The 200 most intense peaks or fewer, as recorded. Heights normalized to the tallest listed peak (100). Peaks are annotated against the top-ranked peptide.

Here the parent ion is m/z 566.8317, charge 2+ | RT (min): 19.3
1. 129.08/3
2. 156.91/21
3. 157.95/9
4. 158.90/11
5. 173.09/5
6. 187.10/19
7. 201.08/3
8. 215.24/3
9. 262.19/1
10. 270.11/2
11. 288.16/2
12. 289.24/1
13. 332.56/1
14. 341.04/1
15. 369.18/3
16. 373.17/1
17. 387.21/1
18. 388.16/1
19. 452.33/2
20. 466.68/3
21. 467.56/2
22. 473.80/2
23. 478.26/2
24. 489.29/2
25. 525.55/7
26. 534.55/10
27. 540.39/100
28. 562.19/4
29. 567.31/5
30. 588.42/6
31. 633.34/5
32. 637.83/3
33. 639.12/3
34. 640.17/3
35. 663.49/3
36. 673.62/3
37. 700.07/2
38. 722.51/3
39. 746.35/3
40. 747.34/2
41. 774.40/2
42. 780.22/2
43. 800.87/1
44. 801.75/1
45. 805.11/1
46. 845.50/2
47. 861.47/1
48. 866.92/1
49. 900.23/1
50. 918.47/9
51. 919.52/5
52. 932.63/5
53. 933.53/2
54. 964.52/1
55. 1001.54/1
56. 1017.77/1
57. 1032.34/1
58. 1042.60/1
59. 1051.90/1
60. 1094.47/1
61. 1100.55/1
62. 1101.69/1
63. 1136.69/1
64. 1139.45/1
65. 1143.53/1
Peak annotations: 562.19 is y5 | 633.34 is y6 +A | 746.35 is y7 +I | 932.63 is y9 +SV | 466.68 is y9++ | 201.08 is b2 +SL | 288.16 is b3 +S | 129.08 is y1-H2O | 270.11 is b3-H2O | 369.18 is b4-H2O | 173.09 is a2 | 933.53 is y9 13C
Putative IDs:
1) SLSVIASAKEK | strong
Chemical formula: C49H89N13O17 | Calculated monoisotopic mass: 1131.6499 Da | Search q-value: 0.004 | Protein: Metabotropic glycine receptor (Gpr158, Q8C419) | Residues: 902-912 | Stretches of unproven order: S1-L2, S7-K11

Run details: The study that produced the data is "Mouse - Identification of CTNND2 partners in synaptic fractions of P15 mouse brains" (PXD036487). Sample from Mus musculus. The sample: strain: Swiss; material: brain synaptic membrane fraction; time: postnatal day 15. Digestion enzyme: trypsin. Recorded with HCD fragmentation (instrument: Orbitrap Fusion). Fragment m/z values are accurate only to about 0.5.